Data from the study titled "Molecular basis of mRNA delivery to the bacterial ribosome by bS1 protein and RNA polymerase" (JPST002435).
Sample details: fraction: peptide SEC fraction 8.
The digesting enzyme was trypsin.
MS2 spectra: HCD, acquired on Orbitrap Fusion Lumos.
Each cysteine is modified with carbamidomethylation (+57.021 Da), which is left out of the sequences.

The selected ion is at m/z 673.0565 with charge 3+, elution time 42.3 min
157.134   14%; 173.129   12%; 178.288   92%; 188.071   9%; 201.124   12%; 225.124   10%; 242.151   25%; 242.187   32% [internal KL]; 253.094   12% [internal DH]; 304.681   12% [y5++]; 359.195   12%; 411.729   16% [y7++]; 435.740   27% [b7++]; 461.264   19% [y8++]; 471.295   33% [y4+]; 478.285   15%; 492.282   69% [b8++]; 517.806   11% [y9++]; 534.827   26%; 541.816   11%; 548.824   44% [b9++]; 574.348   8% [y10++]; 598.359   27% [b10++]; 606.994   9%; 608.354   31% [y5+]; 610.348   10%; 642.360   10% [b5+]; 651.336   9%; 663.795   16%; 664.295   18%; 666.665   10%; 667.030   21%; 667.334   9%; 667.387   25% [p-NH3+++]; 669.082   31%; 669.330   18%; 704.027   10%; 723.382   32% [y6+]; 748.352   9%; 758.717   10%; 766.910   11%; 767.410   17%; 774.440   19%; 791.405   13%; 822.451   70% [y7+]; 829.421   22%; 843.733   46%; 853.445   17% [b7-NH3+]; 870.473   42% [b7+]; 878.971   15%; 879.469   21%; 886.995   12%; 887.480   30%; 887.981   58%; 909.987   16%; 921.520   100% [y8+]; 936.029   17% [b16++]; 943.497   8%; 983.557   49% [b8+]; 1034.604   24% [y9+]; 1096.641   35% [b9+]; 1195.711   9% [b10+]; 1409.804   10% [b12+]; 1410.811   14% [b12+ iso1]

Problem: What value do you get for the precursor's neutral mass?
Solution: 2016.148 Da. Working: subtract the proton mass 1.00728 from the m/z, then multiply by 3.

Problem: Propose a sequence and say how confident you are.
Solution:
* RKLDELDLIVVDHPQVK (0.99)

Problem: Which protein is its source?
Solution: Putative glucose-6-phosphate 1-epimerase (yeaD, P39173), residues 21 to 37.

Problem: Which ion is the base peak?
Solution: The ion observed at m/z 921.520 is y8+. It represents the last 8 residues (VVDHPQVK), charge 1+.

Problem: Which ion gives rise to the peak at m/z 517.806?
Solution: The ion y9++ gives the peak at m/z 517.806; it corresponds to the last 9 residues (IVVDHPQVK), charge 2+.